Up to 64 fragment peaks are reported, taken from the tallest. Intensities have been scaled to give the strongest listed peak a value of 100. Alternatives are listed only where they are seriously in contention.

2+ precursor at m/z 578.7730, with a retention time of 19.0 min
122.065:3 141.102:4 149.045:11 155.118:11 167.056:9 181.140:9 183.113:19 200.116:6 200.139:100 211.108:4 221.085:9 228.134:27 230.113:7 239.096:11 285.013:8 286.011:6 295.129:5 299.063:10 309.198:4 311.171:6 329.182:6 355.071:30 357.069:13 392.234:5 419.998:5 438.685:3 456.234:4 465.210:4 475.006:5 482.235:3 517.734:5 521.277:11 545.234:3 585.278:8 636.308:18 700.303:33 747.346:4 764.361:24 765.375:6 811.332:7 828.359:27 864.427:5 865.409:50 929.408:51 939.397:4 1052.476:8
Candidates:
* NLTQDEM[+15.9949]QR[+6.0201] - 0.99
Mods: oxidation on M7 and a heavy SILAC label on R9
Precursor mass error: +2.5 ppm
Explained intensity: 66%
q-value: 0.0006
From protein: Eukaryotic translation initiation factor 3 subunit A (EIF3A, Q14152)
Position in protein: 309-317
Organism: Homo sapiens
Labelled peaks: {"y1+": 181.140, "a2+": 200.139, "b2-NH3+": 211.108, "b2+": 228.134, "int TQ": 230.113, "y2+": 309.198, "b3-H2O+": 311.171, "b3+": 329.182, "y3-CH4SO+": 392.234, "y3+": 456.234, "y7++": 465.210, "y4-CH4SO+": 521.277, "y4+": 585.278, "y5-CH4SO+": 636.308, "y5+": 700.303, "y6-CH4SO+": 764.361, "y6-NH3+": 811.332, "y6+": 828.359, "y7-CH4SO+": 865.409, "y7+": 929.408}

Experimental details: Derived from Homo sapiens. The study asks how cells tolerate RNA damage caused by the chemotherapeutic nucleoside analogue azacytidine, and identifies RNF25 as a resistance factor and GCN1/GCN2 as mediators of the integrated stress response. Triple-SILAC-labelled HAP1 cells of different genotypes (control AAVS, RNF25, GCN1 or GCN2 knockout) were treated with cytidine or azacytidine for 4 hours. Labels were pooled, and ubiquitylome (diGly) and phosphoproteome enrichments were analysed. Sample conditions: strain: HAP1; material: cells; dose: 5 µM; time: 4 hours; extract: diGly (ubiquitin remnant) peptide enrichment. For digestion, trypsin was used. The spectra come from Q Exactive Plus, and fragmentation was by HCD.